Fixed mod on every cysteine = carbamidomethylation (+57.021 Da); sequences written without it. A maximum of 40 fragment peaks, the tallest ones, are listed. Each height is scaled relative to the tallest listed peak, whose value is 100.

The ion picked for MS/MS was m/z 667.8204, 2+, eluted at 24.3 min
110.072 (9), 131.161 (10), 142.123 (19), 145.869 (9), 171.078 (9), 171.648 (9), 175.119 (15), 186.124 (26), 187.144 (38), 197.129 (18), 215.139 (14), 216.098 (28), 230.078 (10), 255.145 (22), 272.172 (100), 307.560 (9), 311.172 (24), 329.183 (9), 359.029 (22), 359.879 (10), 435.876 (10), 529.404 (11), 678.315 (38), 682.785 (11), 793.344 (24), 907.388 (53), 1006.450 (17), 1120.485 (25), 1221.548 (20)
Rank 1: ITNVNDNYEPR [0.99]
Modified residues: none | Chemical formula: C56H87N17O21 | Theoretical neutral mass: 1333.6262 Da | Error: +0.0 ppm | Share of listed intensity explained: 74% | Bond coverage: 8 of 10 | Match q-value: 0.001 | Source protein: Complement C1q subcomponent subunit B (C1qb, P31721) | Location: 144-154 | Termini: one end was not made by the enzyme | Stretches of unproven order: N7-E9
Fragment ions:
110.072 9 unknown
131.161 10 unknown
142.123 19 unknown
145.869 9 unknown
171.078 9 unknown
171.648 9 unknown
175.119 15 y1
186.124 26 unknown
187.144 38 a2
197.129 18 b2-H2O
215.139 14 b2
216.098 28 int(TN)
230.078 10 int(ND)
255.145 22 y2-NH3
272.172 100 y2
307.560 9 unknown
311.172 24 b3-H2O
329.183 9 b3
359.029 22 unknown
359.879 10 unknown
435.876 10 unknown
529.404 11 unknown
678.315 38 y5
682.785 11 unknown
793.344 24 y6
907.388 53 y7
1006.450 17 y8
1120.485 25 y9
1221.548 20 y10

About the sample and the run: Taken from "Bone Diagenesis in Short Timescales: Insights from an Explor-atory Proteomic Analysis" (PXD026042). The biological source of the sample is Rattus rattus. The sample: material: limb bone; extract: acid-insoluble guanidine hydrochloride extract. The peptides come from proteins digested with trypsin. Instrument: Q Exactive HF.